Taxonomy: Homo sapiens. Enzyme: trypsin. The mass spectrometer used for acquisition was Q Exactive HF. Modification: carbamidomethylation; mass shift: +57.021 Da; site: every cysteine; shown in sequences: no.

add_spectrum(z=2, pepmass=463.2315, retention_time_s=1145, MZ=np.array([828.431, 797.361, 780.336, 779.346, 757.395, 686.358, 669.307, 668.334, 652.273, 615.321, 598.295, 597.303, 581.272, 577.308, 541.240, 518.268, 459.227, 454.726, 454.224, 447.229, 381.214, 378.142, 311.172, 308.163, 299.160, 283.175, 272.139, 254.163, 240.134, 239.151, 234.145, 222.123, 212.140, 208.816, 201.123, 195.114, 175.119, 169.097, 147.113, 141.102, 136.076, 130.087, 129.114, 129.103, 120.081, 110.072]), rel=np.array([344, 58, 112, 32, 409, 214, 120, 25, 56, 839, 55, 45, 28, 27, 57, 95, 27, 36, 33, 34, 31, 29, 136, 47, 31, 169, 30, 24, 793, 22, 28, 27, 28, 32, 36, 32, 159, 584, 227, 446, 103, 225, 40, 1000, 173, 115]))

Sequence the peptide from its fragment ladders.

The uncharged mass of the precursor at m/z 463.2315 (2+) is 924.448 Da.

Starting from water plus a proton (19.018), the y series reads from the C-terminus:
y1 147.113: +128.095 = K
y3 381.214: +234.101 = a gap that fits A + Y, or F + S, or H + P (order open)
y4 541.240: +160.026 = C(+57.02)
y5 669.307: +128.067 = Q
y6 797.361: +128.054 = Q
From: last y ion; to: whole peptide (MH+); difference: 128.09 = K

Result: KQQC<234.101>K, incomplete where a mass is shown.

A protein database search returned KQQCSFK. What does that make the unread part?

234.101 Da is SF, whose residues add up to 234.100.
Whole peptide: calculated 924.449 Da, measured 924.448.

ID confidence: 99%
Peak assignments:
| m/z | ion |
|---|---|
| 147.113 | y(1) |
| 381.214 | y(3) |
| 541.240 | y(4) |
| 669.307 | y(5) |
| 797.361 | y(6) |
| 779.346 | b(6) |
| 129.103 | y(1)-H2O |
| 130.087 | y(1)-NH3 |
| 652.273 | y(5)-NH3 |
| 780.336 | y(6)-NH3 |
| 239.151 | b(2)-H2O |
| 240.134 | b(2)-NH3 |
| 454.224 | precursor-H2O 2+ |
| 454.726 | precursor-NH3 2+ |
| 120.081 | immonium F |